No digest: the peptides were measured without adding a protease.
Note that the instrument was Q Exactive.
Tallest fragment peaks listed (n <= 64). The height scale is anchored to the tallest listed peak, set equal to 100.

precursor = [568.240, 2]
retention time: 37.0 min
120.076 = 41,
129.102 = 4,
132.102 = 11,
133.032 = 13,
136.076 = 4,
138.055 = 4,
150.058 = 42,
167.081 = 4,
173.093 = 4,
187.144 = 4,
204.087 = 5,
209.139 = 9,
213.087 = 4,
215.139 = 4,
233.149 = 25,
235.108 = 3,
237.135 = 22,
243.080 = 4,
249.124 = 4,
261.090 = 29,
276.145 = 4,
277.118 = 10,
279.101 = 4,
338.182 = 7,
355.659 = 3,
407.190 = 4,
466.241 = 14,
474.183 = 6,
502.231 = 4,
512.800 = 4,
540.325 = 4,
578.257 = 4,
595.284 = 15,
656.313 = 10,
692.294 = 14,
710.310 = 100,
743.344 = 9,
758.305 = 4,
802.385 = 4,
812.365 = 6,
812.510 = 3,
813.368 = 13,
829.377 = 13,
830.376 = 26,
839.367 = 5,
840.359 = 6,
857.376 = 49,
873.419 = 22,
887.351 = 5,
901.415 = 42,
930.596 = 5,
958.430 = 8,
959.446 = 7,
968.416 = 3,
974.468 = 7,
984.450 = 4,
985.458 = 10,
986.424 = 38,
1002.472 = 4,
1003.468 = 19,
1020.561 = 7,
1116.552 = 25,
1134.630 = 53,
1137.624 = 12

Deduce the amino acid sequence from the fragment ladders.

Precursor record: m/z 568.240 | charge 2+ | neutral mass 1134.465 Da.

The b series goes from the N-terminus, and its starting value is a proton (1.007):
b2 237.135: +236.128 = a gap, perhaps H + V
b3 338.182: +101.047 = T
b4 466.241: +128.059 = Q
b5 595.284: +129.043 = E
b6 710.310: +115.026 = D
b7 857.376: +147.066 = F
b8 986.424: +129.048 = E
From the last b ion to the whole peptide (MH+ - H2O): 131.04 = M

So far the sequence reads <gap 236.128>TQEDFEM, with masses in place of the unread parts.

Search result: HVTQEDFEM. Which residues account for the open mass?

The gap of 236.128 is HV, calculated 236.127.
Peptide mass: 1134.465 Da (calculated).

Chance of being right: 99%
Fragment assignments: 150.058 (y1), 209.139 (a2), 237.135 (b2), 249.124 (internal-FE-CO), 261.090 (y2-H2O), 277.118 (internal-FE), 279.101 (y2), 338.182 (b3), 355.659 (b6++), 466.241 (b4), 474.183 (internal-TQED), 578.257 (b5-NH3), 595.284 (b5), 692.294 (b6-H2O), 710.310 (b6), 839.367 (b7-H2O), 840.359 (b7-NH3), 857.376 (b7), 958.430 (a8), 968.416 (b8-H2O), 986.424 (b8)